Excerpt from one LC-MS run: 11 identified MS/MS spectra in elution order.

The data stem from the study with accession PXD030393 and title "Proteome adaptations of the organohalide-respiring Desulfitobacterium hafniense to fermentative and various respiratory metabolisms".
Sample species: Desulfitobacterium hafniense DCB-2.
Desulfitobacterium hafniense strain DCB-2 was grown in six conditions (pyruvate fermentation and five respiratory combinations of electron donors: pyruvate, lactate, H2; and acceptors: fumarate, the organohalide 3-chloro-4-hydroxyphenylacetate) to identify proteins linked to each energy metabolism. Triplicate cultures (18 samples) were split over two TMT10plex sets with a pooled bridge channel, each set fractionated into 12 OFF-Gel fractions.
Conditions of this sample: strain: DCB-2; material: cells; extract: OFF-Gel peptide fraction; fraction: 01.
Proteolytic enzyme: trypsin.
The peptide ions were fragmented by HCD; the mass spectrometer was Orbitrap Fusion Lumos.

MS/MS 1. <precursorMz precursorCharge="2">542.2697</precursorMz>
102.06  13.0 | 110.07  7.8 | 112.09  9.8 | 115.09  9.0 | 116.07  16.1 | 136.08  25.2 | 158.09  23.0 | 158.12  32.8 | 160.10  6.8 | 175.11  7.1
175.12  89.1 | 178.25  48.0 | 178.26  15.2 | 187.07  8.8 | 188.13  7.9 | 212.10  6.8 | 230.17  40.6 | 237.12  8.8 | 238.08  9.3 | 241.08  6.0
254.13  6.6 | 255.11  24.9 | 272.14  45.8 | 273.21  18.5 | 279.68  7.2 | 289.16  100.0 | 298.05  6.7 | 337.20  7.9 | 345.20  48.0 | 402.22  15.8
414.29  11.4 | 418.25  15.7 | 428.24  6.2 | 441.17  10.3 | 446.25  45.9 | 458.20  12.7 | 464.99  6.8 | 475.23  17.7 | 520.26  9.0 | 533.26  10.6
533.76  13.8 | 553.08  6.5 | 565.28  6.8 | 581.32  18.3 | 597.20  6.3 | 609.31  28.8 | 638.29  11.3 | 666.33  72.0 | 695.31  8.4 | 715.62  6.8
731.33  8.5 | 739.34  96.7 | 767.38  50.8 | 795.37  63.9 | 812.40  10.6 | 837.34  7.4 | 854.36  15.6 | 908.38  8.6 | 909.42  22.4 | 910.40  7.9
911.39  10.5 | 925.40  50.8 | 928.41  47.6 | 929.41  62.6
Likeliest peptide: [TMT6plex]-DTYGENR [99%]
Bonds covered: 6 of 6
Peak labels: immonium E (102.06) | immonium R-NH3 (112.09) | immonium Y (136.08) | y1-NH3 (158.09) | y1 (175.12) | int GE (187.07) | intact tag (230.17) | y2-NH3 (272.14) | y2 (289.16) | b1 (345.20) | a2 (418.25) | b2-H2O (428.24) | b2 (446.25) | y4-NH3 (458.20) | y4 (475.23) | precursor-H2O++ (533.26) | precursor-NH3++ (533.76) | a3 (581.32) | b3 (609.31) | y5 (638.29) | b4 (666.33) | y6 (739.34) | a5 (767.38) | b5 (795.37) | b6 (909.42)

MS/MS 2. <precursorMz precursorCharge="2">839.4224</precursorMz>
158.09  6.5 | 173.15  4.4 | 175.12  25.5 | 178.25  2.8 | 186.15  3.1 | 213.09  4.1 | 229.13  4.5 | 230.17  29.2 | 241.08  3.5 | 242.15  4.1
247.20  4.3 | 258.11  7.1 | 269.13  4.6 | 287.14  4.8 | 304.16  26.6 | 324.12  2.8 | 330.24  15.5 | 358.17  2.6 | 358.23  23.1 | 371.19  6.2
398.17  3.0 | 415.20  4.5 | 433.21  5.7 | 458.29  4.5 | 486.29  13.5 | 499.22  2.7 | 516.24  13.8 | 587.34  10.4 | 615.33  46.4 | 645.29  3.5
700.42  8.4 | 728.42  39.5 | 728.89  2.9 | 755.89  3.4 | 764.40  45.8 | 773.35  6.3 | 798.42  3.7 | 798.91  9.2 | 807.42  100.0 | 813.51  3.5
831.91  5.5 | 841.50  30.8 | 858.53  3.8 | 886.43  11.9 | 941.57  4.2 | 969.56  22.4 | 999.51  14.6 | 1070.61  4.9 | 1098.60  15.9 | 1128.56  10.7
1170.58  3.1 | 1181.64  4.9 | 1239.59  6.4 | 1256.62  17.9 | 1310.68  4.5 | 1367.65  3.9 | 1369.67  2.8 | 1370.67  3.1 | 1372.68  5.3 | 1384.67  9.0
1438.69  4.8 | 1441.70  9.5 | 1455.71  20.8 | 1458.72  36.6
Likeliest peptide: [TMT6plex]-QQEILQEM[Oxidation]EER [99%]
Bonds covered: 10 of 10
Peak labels: y1-NH3 (158.09) | y1 (175.12) | intact tag (230.17) | y2-NH3 (287.14) | y2 (304.16) | a1 (330.24) | b1 (358.23) | int QEI (371.19) | y3-H2O (415.20) | y3 (433.21) | a2 (458.29) | b2 (486.29) | y4-CH4SO (516.24) | a3 (587.34) | b3 (615.33) | y5-CH4SO (645.29) | a4 (700.42) | b4 (728.42) | y6-CH4SO (773.35) | precursor-CH4SO++ (807.42) | a5 (813.51) | b5 (841.50) | y7-CH4SO (886.43) | a6 (941.57) | b6 (969.56) | y8-CH4SO (999.51) | a7 (1070.61) | b7 (1098.60) | y9-CH4SO (1128.56) | b8-CH4SO (1181.64) | y10-CH4SO (1256.62) | b9-CH4SO (1310.68)

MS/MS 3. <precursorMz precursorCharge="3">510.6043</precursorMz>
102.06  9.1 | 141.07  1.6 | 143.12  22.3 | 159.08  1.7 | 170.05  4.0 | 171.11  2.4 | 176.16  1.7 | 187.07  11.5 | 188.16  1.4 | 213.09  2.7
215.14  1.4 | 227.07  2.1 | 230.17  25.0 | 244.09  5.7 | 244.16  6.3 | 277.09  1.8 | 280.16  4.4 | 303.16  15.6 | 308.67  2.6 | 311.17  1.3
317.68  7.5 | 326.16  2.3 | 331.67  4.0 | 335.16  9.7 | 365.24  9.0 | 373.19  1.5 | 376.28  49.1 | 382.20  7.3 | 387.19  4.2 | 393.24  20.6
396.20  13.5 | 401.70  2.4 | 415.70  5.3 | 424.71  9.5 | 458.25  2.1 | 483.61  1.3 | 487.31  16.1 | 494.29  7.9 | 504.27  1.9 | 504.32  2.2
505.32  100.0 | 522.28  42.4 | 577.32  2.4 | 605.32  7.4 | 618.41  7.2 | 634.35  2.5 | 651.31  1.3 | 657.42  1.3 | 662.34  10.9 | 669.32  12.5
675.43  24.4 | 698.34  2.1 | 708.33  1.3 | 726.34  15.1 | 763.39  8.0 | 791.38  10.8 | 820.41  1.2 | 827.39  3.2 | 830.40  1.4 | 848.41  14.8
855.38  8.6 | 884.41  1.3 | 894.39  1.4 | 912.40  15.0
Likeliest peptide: [TMT6plex]-YEM[Oxidation]GEGIEK[TMT6plex] [99%]
Bonds covered: 8 of 8
Peak labels: immonium E (102.06) | int GI-CO (143.12) | int GE-CO (159.08) | int GI (171.11) | int GE (187.07) | intact tag (230.17) | int GEG (244.09) | y2-H2O++ (244.16) | int EM[Oxidation] (277.09) | a1 (365.24) | y1 (376.28) | b1 (393.24) | y2-H2O (487.31) | a2 (494.29) | b2-H2O (504.27) | y2 (505.32) | b2 (522.28) | b3-CH4SO (605.32) | y3 (618.41) | b3-H2O (651.31) | y4-H2O (657.42) | b4-CH4SO (662.34) | b3 (669.32) | y4 (675.43) | a4 (698.34) | b4-H2O (708.33) | b4 (726.34) | b5-CH4SO (791.38) | a5 (827.39) | b6-CH4SO (848.41) | b5 (855.38) | a6 (884.41) | b6-H2O (894.39) | b6 (912.40)

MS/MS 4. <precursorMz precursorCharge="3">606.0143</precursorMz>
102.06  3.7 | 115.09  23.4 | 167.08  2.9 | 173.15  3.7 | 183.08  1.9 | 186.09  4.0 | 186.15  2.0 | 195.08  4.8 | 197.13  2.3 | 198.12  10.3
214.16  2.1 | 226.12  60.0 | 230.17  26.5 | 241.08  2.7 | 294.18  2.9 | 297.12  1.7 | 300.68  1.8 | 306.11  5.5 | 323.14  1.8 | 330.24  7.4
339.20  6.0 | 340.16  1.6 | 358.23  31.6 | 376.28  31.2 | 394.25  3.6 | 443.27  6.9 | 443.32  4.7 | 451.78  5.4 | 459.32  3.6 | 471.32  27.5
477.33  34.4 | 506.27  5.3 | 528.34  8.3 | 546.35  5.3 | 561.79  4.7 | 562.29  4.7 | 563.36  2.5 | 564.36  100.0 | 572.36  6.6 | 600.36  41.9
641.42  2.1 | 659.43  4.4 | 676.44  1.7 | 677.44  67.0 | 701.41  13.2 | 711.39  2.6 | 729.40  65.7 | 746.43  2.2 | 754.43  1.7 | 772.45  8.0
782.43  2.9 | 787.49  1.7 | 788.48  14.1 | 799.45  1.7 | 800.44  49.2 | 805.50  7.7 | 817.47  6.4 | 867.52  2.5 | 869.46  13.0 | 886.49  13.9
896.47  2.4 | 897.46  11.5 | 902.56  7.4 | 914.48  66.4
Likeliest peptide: [TMT6plex]-QLEEANPQLSTK[TMT6plex] [99%]
Bonds covered: 11 of 11
Peak labels: immonium E (102.06) | int AN (186.09) | int PQ-CO (198.12) | int PQ (226.12) | intact tag (230.17) | a1 (330.24) | int PQL (339.20) | int NPQ (340.16) | b1 (358.23) | y1 (376.28) | y5-H2O++ (394.25) | y6-NH3++ (443.27) | a2 (443.32) | y6++ (451.78) | y2-H2O (459.32) | b2 (471.32) | y2 (477.33) | y3-H2O (546.35) | y3 (564.36) | a3 (572.36) | b3 (600.36) | y4-H2O (659.43) | y4 (677.44) | a4 (701.41) | b4-H2O (711.39) | b4 (729.40) | a5 (772.45) | b5-H2O (782.43) | y5-H2O (787.49) | y5-NH3 (788.48) | b5 (800.44) | y5 (805.50) | a6 (886.49) | b6-H2O (896.47) | b6-NH3 (897.46) | y6 (902.56) | b6 (914.48)

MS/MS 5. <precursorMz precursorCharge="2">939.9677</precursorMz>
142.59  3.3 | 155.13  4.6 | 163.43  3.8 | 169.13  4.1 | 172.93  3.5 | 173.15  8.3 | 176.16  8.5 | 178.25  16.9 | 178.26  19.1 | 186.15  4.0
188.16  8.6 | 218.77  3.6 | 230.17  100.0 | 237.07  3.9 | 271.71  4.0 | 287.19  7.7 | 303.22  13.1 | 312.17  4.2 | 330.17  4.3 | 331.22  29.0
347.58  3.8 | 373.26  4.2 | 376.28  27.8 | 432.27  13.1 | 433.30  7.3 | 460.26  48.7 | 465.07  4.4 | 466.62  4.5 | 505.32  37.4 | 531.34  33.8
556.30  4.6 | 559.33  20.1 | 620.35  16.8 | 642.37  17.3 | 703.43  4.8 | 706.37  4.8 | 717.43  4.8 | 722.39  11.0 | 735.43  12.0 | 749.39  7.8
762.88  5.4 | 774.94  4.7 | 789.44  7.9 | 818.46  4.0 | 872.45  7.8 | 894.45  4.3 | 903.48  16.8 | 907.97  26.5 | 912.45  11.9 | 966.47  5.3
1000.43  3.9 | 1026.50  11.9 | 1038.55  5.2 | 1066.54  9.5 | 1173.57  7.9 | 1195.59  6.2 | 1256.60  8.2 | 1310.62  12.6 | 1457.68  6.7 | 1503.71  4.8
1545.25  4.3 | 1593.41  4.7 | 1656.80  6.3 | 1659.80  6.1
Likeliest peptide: [TMT6plex]-TEVM[Oxidation]FNYEDEK[TMT6plex] [99%]
Bonds covered: 10 of 10
Peak labels: intact tag (230.17) | a1 (303.22) | b1 (331.22) | y1 (376.28) | a2 (432.27) | b2 (460.26) | y2 (505.32) | a3 (531.34) | b3 (559.33) | y3 (620.35) | b4-CH4SO (642.37) | b4 (706.37) | y4 (749.39) | b5-CH4SO (789.44) | y5-H2O (894.45) | b6-CH4SO (903.48) | precursor-CH4SO++ (907.97) | y5 (912.45) | y6 (1026.50) | b7-CH4SO (1066.54) | y7 (1173.57) | b8-CH4SO (1195.59) | y8-CH4SO (1256.60) | b9-CH4SO (1310.62)

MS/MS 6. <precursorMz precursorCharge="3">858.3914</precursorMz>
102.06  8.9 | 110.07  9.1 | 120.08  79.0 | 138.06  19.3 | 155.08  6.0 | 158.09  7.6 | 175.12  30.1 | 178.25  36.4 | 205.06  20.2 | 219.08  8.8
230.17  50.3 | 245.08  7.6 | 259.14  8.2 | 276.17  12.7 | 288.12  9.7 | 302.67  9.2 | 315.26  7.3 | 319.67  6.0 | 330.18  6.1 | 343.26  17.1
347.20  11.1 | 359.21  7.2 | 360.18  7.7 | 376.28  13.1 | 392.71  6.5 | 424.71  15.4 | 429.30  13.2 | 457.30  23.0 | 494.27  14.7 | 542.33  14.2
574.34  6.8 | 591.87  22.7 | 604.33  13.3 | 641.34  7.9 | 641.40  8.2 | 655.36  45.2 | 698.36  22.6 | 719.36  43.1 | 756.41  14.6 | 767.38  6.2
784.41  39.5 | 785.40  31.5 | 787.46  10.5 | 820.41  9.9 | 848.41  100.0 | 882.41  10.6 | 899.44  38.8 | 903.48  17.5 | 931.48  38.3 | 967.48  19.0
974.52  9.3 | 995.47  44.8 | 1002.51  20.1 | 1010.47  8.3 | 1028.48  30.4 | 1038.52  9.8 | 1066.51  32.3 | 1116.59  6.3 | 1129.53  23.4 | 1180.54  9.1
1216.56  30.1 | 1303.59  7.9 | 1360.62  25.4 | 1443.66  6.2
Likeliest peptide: [TMT6plex]-LNM[Oxidation]DEFAM[Oxidation]GSSTENSGFFATR [99%]
Bonds covered: 20 of 20
Peak labels: immonium E (102.06) | immonium F (120.08) | y1-NH3 (158.09) | y1 (175.12) | int M[Oxidation]G (205.06) | int AM[Oxidation] (219.08) | intact tag (230.17) | int DE (245.08) | y2-NH3 (259.14) | y2 (276.17) | a1 (315.26) | y3-NH3 (330.18) | b1 (343.26) | y3 (347.20) | a2 (429.30) | b2 (457.30) | y4 (494.27) | b3 (604.33) | y5 (641.34) | b4-CH4SO (655.36) | y6 (698.36) | b4 (719.36) | y7-H2O (767.38) | b5-CH4SO (784.41) | y7 (785.40) | a5 (820.41) | b5 (848.41) | y8-NH3 (882.41) | y8 (899.44) | b6-CH4SO (931.48) | a6 (967.48) | b6 (995.47) | b7-CH4SO (1002.51) | y9-H2O (1010.47) | y9 (1028.48) | a7 (1038.52) | b7 (1066.51) | y10 (1129.53) | y11 (1216.56) | y12 (1303.59) | y13 (1360.62) | y14-CH4SO (1443.66)

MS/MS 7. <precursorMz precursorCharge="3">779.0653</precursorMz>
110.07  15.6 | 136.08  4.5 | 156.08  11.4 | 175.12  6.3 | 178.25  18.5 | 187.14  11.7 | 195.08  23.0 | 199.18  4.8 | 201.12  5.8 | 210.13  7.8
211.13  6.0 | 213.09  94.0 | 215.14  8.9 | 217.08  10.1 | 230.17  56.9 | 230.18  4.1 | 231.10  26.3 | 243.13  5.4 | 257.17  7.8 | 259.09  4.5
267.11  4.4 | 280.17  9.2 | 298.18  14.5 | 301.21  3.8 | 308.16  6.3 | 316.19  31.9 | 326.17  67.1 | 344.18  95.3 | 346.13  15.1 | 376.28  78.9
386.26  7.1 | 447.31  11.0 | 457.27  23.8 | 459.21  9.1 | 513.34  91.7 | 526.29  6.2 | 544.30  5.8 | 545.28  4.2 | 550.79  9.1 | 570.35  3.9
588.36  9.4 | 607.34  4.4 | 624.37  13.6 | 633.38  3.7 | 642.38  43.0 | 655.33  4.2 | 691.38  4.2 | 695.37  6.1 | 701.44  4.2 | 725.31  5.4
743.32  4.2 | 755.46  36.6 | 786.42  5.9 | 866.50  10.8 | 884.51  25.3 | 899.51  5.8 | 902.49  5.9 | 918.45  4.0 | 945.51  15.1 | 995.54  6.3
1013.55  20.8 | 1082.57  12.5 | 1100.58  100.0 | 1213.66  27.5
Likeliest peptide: [TMT6plex]-GVTTLEDLGSTNGTWVNGER [90%]
Bonds covered: 6 of 19
Peak labels: y1 (175.12) | intact tag (230.17) | b2 (386.26) | b4-H2O (570.35) | b4 (588.36) | b5 (701.44) | y8 (918.45) | b7 (945.51)

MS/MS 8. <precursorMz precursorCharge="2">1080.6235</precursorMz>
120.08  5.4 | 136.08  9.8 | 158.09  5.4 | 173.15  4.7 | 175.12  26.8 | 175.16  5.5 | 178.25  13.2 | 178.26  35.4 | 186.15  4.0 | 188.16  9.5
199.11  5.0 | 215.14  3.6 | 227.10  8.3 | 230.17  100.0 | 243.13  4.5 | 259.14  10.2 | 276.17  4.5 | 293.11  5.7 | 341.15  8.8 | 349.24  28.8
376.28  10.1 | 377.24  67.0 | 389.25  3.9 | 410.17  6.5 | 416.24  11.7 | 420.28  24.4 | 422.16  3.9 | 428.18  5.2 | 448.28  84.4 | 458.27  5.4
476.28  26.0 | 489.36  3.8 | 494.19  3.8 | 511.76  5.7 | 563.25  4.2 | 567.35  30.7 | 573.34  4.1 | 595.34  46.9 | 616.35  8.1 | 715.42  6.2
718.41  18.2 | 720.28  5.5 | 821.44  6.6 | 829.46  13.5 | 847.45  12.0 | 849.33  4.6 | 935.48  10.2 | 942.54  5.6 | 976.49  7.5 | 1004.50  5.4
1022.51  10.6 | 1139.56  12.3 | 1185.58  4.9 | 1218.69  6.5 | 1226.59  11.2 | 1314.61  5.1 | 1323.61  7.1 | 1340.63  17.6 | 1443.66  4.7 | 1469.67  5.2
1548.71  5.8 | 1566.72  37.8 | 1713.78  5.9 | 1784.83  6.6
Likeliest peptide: [TMT6plex]-GEISVNLPLQDEFLK[TMT6plex] [90%]
Bonds covered: 7 of 14
Peak labels: immonium F (120.08) | intact tag (230.17) | y1 (376.28) | b2 (416.24) | y2 (489.36) | b4 (616.35) | b5 (715.42) | b6 (829.46) | b7 (942.54) | y8 (1218.69)
Apparently also in the isolation window: [TMT6plex]-FAFPENSYEELESLTR/2 at m/z 1081.04, with y1 (175.12) | y2 (276.17) | y3 (389.25) | b2 (448.28) | y4 (476.28) | b3 (595.34) | y6 (718.41) | b5 (821.44) | y7 (847.45) | b6 (935.48) | y8 (976.49) | b7 (1022.51) | y9 (1139.56) | b8 (1185.58) | y10 (1226.59) | b9 (1314.61) | y11 (1340.63) | b10 (1443.66) | y13 (1566.72) | y15 (1784.83)

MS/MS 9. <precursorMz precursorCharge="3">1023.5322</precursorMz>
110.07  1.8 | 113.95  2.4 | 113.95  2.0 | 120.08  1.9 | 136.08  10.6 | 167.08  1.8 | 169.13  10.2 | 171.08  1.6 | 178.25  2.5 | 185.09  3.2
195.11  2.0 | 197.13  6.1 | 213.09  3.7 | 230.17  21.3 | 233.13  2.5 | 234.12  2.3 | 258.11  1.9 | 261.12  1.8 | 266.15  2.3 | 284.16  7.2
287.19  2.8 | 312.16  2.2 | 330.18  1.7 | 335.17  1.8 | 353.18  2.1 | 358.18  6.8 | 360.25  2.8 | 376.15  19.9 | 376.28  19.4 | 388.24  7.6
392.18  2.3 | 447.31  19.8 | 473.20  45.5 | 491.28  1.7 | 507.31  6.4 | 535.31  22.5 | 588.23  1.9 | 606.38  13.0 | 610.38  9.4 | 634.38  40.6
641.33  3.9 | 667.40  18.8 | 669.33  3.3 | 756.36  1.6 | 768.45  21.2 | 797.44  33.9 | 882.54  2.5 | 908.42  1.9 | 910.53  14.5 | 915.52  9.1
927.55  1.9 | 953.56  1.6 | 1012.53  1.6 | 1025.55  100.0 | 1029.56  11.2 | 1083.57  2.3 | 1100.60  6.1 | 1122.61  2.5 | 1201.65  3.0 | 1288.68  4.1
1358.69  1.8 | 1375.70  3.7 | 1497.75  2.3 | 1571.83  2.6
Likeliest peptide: [TMT6plex]-GTFVYLDPPYDPVSSTANFTGYAK[TMT6plex] [99%]
Bonds covered: 20 of 23
Peak labels: immonium F (120.08) | immonium Y (136.08) | int PV-CO (169.13) | int DP-CO (185.09) | int PP (195.11) | int PV (197.13) | int DP (213.09) | intact tag (230.17) | int PY-CO (233.13) | int PY (261.12) | int PVS-H2O (266.15) | int PVS (284.16) | b1 (287.19) | int DPV (312.16) | int PPY (358.18) | a2 (360.25) | int PYD (376.15) | y1 (376.28) | b2 (388.24) | int YLD (392.18) | y2 (447.31) | int DPPY (473.20) | a3 (507.31) | b3 (535.31) | a4 (606.38) | y3 (610.38) | b4 (634.38) | y4 (667.40) | int PPYDPV (669.33) | y5 (768.45) | b5 (797.44) | a6 (882.54) | b6 (910.53) | y6 (915.52) | y7-NH3 (1012.53) | b7 (1025.55) | y7 (1029.56) | y8-NH3 (1083.57) | y8 (1100.60) | b8 (1122.61) | y9 (1201.65) | y10 (1288.68) | y11-NH3 (1358.69) | y11 (1375.70) | b11 (1497.75) | y13 (1571.83)

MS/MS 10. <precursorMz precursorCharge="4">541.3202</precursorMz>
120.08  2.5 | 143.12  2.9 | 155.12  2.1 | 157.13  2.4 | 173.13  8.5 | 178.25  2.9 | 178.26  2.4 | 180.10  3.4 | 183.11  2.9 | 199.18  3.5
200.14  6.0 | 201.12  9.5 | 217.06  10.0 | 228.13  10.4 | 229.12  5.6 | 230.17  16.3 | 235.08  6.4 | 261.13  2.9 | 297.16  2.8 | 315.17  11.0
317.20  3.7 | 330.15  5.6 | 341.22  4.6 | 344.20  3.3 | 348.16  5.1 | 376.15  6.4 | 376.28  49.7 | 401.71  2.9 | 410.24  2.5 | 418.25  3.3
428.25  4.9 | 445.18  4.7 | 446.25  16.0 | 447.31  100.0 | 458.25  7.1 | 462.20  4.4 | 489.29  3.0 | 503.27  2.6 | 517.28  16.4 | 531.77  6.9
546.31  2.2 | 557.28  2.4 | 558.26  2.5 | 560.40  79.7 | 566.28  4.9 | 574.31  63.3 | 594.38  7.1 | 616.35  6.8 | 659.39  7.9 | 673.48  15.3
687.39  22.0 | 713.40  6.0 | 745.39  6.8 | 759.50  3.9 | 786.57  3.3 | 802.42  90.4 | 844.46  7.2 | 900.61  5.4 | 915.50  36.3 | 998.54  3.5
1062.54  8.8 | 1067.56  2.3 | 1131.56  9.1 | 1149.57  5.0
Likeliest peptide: [TMT6plex]-SEAGIDIM[Oxidation]SINLLLAK[TMT6plex] [99%]
Bonds covered: 15 of 15
Peak labels: int SI-CO (173.13) | int SI-H2O (183.11) | int IN-CO (200.14) | int SI (201.12) | int M[Oxidation]S-H2O (217.06) | int IN (228.13) | int ID (229.12) | intact tag (230.17) | int M[Oxidation]S (235.08) | int IM[Oxidation] (261.13) | int SIN-H2O (297.16) | int SIN (315.17) | b1 (317.20) | int IM[Oxidation]S-H2O (330.15) | int INL (341.22) | int IM[Oxidation]S (348.16) | int DIM[Oxidation] (376.15) | y1 (376.28) | a2 (418.25) | int SINL (428.25) | b2 (446.25) | y2 (447.31) | int M[Oxidation]SIN (462.20) | a3 (489.29) | b3 (517.28) | a4 (546.31) | y3 (560.40) | b4 (574.31) | a5 (659.39) | y4 (673.48) | b5 (687.39) | y5 (786.57) | b6 (802.42) | y6 (900.61) | b7 (915.50) | b8-CH4SO (998.54) | b8 (1062.54) | b9-H2O (1131.56) | b9 (1149.57)

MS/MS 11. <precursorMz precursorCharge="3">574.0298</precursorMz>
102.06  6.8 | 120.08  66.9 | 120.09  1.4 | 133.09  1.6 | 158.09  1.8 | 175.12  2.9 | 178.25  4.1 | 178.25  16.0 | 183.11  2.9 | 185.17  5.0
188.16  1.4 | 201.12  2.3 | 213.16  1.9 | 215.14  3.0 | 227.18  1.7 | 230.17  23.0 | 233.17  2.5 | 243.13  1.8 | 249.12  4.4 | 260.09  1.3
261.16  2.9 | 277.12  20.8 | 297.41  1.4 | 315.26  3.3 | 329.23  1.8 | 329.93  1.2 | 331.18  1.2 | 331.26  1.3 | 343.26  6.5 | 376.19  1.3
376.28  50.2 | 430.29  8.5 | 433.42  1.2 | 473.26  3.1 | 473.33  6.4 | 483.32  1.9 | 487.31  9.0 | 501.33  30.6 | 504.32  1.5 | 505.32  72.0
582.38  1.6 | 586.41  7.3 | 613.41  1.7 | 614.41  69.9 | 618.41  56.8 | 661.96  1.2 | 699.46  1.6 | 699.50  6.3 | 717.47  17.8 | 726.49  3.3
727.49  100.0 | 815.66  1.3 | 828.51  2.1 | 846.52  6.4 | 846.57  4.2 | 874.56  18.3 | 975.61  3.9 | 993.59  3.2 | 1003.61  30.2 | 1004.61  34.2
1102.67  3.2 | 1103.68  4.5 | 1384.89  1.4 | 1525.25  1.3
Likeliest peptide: [TMT6plex]-LSALLFEVLEK[TMT6plex] [99%]
Bonds covered: 10 of 10
Peak labels: immonium E (102.06) | immonium F (120.08) | int VL-CO (185.17) | int VL (213.16) | int LE-CO (215.14) | int LL (227.18) | intact tag (230.17) | int LF-CO (233.17) | int LE (243.13) | int FE-CO (249.12) | int LF (261.16) | int FE (277.12) | a1 (315.26) | b1 (343.26) | int FEV (376.19) | y1 (376.28) | b2 (430.29) | a3 (473.33) | b3-H2O (483.32) | y2-H2O (487.31) | b3 (501.33) | y2 (505.32) | a4 (586.41) | b4 (614.41) | y3 (618.41) | y4-H2O (699.46) | a5 (699.50) | y4 (717.47) | b5 (727.49) | y5-H2O (828.51) | y5 (846.52) | a6 (846.57) | b6 (874.56) | a7 (975.61) | y6 (993.59) | b7 (1003.61) | b7 isotope (1004.61) | b8 (1102.67)